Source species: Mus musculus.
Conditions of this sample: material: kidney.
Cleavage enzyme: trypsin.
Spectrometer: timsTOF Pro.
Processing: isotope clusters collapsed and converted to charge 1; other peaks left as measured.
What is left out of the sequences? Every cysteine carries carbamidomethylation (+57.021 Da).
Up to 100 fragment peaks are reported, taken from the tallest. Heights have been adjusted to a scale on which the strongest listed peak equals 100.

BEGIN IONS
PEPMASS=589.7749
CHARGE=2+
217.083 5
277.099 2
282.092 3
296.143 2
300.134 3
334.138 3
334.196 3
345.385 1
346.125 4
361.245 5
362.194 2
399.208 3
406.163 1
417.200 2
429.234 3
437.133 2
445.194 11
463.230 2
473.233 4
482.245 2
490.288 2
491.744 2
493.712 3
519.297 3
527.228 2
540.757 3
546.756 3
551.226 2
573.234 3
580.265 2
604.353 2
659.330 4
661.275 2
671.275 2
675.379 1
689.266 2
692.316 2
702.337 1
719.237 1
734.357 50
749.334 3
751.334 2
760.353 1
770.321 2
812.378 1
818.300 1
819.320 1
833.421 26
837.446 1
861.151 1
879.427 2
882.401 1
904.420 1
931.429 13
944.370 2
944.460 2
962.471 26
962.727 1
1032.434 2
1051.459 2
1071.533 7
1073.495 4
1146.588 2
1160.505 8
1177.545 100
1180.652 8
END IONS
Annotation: b2 217.083, b3 346.125, y2 361.245, a4 417.200, b4 445.194, y3 490.288, b6 689.266, y5 734.357, b7 818.300, y6 833.421, y7-H2O 944.460, y7 962.471, b8 1032.434, y8-H2O 1073.495
Suggested sequence: SEEVDEEK[hydroxyisobutyryl]K
Chance of being right: 85%
Calculated monoisotopic mass: 1177.5350 Da | Bonds covered: 6 of 8 | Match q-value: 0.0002 | From protein: Tyrosine-protein kinase BAZ1B (Baz1b, Q9Z277) | Protein positions: 1130-1138 | Organism: Mus musculus | Precursor neutral mass: 1177.535 Da | Residues the ladder does not order: S1-E2, D5-E6